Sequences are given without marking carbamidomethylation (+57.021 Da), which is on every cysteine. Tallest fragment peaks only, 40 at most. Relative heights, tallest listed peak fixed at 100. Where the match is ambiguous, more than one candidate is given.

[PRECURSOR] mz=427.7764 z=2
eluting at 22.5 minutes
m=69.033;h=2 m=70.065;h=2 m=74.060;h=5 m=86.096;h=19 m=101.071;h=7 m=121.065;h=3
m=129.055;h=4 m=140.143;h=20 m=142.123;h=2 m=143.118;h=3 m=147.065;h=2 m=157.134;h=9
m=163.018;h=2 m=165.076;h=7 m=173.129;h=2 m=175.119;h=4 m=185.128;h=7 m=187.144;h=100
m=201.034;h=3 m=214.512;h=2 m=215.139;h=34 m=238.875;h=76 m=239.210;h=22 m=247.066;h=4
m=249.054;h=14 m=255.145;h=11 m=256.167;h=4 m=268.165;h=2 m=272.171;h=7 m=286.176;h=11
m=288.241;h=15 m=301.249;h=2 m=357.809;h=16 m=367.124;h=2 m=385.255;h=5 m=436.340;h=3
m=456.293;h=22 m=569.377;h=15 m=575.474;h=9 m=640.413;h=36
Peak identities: {"y1": 175.119, "y2": 272.171, "y3": 385.255, "y4": 456.293, "y5": 569.377, "y6": 640.413, "b2": 215.139, "b3": 286.176, "y2-NH3": 255.145, "b3-H2O": 268.165, "a1": 74.060, "a2": 187.144, "int. LA-CO": 157.134, "int. LA": 185.128, "int. ALA": 256.167, "imm. P": 70.065, "imm. L/I": 86.096}
Match: TLALALPR
Est. probability: 99%
Modifications: none | Molecular formula: C39H71N11O10 | Calculated monoisotopic mass: 853.5385 Da | Precursor mass error: -0.3 ppm | Intensity explained: 57% | Backbone bonds with an ion: 6 of 7 | Neutral mass: 853.538 Da

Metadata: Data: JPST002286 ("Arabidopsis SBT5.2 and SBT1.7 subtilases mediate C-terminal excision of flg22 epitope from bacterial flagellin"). Proteolysis was carried out with trypsin. Spectra were acquired by HCD fragmentation; the instrument was Q Exactive.